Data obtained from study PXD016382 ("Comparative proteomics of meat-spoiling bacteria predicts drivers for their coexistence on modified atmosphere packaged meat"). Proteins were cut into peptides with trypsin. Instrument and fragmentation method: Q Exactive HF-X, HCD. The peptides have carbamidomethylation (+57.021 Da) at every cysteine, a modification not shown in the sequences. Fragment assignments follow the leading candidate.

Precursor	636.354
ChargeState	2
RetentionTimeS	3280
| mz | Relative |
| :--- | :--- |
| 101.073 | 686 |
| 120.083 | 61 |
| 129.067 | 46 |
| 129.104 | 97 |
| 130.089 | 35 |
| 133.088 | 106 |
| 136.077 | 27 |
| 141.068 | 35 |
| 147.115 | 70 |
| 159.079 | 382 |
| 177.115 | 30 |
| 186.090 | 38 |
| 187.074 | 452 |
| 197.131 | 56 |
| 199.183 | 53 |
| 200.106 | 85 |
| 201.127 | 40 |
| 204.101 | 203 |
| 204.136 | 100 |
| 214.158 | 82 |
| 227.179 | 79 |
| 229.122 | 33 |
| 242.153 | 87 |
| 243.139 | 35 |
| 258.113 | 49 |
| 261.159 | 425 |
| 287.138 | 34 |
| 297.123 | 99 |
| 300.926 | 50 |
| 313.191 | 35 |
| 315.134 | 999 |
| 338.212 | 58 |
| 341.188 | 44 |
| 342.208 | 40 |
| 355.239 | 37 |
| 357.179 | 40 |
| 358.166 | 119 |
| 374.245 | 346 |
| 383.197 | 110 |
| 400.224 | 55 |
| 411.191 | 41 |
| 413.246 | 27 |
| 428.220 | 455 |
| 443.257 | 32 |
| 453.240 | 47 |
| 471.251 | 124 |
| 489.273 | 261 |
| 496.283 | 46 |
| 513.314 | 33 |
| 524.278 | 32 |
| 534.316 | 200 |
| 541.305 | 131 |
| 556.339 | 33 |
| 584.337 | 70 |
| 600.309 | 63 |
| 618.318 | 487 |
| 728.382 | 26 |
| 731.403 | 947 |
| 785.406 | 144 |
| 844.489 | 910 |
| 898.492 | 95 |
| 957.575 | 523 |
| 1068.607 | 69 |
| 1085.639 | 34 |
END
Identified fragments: 147.12 is y1 +K, 204.14 is y2 +G, 261.16 is y3 +G, 374.25 is y4 +I, 489.27 is y5 +D, 618.32 is y6 +E, 731.40 is y7 +L, 844.49 is y8 +L, 957.58 is y9 +L, 1085.64 is y10 +Q, 187.07 is b2 +DA, 315.13 is b3 +Q, 428.22 is b4 +L, 541.31 is b5 +L, 129.10 is y1-H2O, 130.09 is y1-NH3, 600.31 is y6-H2O, 1068.61 is y10-NH3, 534.32 is y10-H2O 2+, 297.12 is b3-H2O, 411.19 is b4-NH3, 524.28 is b5-NH3, 159.08 is a2, 287.14 is a3, 400.22 is a4, 199.18 is internal LL-CO, 200.11 is internal AQ, 201.13 is internal DI-CO, 214.16 is internal QL-CO, 227.18 is internal LL, 229.12 is internal DI, 242.15 is internal QL, 243.14 is internal LE, 313.19 is internal AQL, 355.24 is internal QLL, 358.17 is internal LED, 471.25 is internal LLED, 101.07 is immonium Q
Proposed peptide: DAQLLLEDIGGK
Probability: 99%
Chemical formula: C55H94N14O20 | Intensity explained: 85% | Cleavages seen: 10 of 11 | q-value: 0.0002 | Residues whose order the peaks leave open: D1-A2